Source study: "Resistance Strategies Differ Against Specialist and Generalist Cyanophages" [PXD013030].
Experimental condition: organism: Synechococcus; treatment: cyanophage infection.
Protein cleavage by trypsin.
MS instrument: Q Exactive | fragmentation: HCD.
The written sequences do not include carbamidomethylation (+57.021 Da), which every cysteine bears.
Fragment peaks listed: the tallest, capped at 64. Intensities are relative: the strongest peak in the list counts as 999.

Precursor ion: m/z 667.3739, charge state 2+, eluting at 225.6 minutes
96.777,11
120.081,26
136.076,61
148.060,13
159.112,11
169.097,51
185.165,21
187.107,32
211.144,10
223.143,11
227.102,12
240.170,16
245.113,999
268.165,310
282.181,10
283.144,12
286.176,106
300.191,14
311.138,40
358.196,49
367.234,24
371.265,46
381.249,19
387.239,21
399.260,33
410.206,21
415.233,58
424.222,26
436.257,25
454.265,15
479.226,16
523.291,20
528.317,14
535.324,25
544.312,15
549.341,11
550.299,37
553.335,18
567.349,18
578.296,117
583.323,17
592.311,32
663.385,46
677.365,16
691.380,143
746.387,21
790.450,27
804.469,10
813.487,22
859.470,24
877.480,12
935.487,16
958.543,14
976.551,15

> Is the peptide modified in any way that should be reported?
No reportable modification.

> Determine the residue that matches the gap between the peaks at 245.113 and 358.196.
The spacing comes out at 113.083. That corresponds to leucine or isoleucine (L/I), residue mass 113.084.

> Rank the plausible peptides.
1. VSVIPAVFYLPE [firm, 99%]

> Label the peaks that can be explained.
immonium F 120.081; immonium Y 136.076; y1 148.060; a2 159.112; b2-H2O 169.097; b2 187.107; internal IP 211.144; y2-H2O 227.102; y2 245.113; b3-H2O 268.165; internal IPA 282.181; internal FY-CO 283.144; b3 286.176; internal SVI 300.191; internal FY 311.138; y3 358.196; a4 371.265; b4-H2O 381.249; b4 399.260; internal VFY 410.206; internal PAVF 415.233; internal FYL 424.222; internal VFYL 523.291; b6-H2O 549.341; b6 567.349; internal PAVFY 578.296; internal PAVFYL 691.380; b8 813.487; y8 935.487; b9-H2O 958.543; b9 976.551

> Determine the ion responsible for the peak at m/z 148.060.
Ion y1 is the peak at m/z 148.060: the last residue (E), charge 1+.

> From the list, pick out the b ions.
b2, b3, b4, b6, b8 and b9.